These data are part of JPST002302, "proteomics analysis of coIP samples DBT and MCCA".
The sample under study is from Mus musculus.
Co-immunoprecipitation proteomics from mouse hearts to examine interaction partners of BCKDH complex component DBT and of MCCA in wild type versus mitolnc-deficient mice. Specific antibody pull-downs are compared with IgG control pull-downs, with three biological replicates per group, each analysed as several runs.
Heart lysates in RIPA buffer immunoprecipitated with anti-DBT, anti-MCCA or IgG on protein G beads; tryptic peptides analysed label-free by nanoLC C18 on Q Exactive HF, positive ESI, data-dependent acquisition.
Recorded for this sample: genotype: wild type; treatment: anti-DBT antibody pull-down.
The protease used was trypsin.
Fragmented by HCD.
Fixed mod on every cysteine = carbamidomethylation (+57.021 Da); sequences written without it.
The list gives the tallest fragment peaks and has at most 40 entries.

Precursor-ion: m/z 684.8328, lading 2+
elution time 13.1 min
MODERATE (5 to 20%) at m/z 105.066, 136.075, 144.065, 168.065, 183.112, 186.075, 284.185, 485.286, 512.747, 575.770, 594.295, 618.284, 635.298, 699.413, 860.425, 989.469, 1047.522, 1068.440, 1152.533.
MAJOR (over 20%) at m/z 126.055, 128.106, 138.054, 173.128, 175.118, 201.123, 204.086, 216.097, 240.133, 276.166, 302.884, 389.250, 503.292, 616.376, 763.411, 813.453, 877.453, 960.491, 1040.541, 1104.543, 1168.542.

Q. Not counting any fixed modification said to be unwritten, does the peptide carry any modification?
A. Yes, record oxidation on M5 and oxidation on M7.

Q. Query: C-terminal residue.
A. Arginine, symbol R.

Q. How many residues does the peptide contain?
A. 12 amino acid residues.

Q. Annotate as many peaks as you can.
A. 175.118 (y1 +R) | 276.166 (y2 +T) | 389.250 (y3 +L) | 503.292 (y4 +N) | 616.376 (y5 +L) | 763.411 (y6 +M[Oxidation]) | 877.453 (y7 +N) | 512.747 (y8^2 +M[Oxidation]) | 1168.542 (y10 +GS) | 635.298 (y11^2 +T) | 201.123 (b2 +VT) | 485.286 (y4-H2O) | 699.413 (y6-CH4SO) | 813.453 (y7-CH4SO) | 860.425 (y7-NH3) | 960.491 (y8-CH4SO) | 1047.522 (y9-CH4SO) | 1104.543 (y10-CH4SO) | 575.770 (y10-H2O^2) | 183.112 (b2-H2O) | 240.133 (b3-H2O) | 173.128 (a2)

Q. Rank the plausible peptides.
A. VTGSM[Oxidation]NM[Oxidation]LNLTR (very high)